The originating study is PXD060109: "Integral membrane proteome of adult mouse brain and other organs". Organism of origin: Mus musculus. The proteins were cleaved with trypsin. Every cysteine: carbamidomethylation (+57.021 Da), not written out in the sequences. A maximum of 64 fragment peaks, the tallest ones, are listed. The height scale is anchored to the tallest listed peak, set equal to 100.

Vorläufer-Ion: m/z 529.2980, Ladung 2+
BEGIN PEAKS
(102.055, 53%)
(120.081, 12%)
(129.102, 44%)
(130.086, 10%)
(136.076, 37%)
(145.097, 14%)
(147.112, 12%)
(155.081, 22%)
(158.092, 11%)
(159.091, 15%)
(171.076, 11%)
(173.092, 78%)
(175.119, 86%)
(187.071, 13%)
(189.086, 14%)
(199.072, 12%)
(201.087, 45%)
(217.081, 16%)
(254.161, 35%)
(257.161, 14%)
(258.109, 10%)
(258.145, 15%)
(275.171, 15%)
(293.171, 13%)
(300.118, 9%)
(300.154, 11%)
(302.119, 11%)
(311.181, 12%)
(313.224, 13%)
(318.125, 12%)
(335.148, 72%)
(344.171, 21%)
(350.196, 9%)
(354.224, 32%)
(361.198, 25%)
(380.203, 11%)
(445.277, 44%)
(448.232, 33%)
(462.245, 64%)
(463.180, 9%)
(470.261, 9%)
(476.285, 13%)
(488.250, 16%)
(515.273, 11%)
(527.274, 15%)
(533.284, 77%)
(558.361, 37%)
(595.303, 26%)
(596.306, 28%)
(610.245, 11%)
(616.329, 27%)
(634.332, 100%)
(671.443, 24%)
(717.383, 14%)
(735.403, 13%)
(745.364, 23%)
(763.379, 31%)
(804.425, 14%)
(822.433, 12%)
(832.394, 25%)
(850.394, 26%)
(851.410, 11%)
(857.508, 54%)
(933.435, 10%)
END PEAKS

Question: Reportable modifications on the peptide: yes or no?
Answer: No, none to report.

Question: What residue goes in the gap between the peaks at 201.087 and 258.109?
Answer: Gap 57.022: glycine (G), residue mass 57.021.

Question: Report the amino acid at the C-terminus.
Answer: Lysine, K.

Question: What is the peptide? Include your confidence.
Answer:
1. AEGEIIGIQK (prob. 99%)

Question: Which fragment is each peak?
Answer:
147.112,y1
275.171,y2
445.277,y4
558.361,y5
671.443,y6
857.508,y8
201.087,b2
258.109,b3
129.102,y1-H2O
130.086,y1-NH3
257.161,y2-H2O
258.145,y2-NH3
595.303,b6-H2O
173.092,a2
300.154,GEI internal
102.055,imm E

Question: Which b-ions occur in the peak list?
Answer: b2 and b3.

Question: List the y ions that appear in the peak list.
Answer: y1, y2, y4, y5, y6 and y8.